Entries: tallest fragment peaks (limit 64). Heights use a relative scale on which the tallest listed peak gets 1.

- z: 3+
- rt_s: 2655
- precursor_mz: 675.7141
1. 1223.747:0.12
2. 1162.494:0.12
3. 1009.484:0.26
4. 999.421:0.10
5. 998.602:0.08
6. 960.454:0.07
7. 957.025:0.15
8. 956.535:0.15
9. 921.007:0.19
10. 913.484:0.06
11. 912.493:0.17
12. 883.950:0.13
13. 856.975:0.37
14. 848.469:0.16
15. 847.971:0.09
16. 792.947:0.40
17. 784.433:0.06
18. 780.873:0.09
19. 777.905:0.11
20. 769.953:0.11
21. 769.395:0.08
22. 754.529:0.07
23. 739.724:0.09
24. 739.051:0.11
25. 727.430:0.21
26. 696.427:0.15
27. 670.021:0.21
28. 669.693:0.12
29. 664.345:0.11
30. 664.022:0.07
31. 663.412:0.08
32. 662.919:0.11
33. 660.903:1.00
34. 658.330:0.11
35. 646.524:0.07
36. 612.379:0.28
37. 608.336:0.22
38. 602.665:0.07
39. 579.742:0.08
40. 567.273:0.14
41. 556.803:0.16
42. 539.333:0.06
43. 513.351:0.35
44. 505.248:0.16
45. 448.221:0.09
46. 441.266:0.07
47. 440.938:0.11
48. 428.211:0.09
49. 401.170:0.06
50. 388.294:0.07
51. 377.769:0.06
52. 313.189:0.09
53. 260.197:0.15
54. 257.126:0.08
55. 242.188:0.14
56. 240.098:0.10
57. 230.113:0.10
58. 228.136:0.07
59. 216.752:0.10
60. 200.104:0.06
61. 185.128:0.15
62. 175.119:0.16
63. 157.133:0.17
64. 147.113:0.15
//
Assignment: LAQQMENRPSVQAALKLK
Confidence: confident
Elemental formula: C87H153N27O26S
Calculated monoisotopic mass: 2024.1201 Da
Error: +0.2 ppm
Share of listed intensity explained: 29%
Cleavages seen: 8 of 17
Protein's organism: Mus musculus
Residues the ladder does not order: E6-L15
Fragment assignments:
147.113 → y1
260.197 → y2
388.294 → y3
727.430 → y13++
792.947 → y14++
856.975 → y15++
921.007 → y16++
956.535 → y17++
185.128 → b2
313.189 → b3
242.188 → y2-H2O
784.433 → y14-NH3++
847.971 → y15-H2O++
848.469 → y15-NH3++
912.493 → y16-NH3++
157.133 → a2

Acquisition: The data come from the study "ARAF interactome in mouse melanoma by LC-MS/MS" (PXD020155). This one is from Mus musculus. Sample details: strain: NRAS-mutated mouse melanoma cells; material: cultured melanoma cells; medium: HAM F-12 with 10% fetal bovine serum; extract: anti-ARAF immunoprecipitation, on-bead tryptic digest. Proteolysis: trypsin. Tandem mass spectra were obtained on Q Exactive HF-X by means of HCD fragmentation.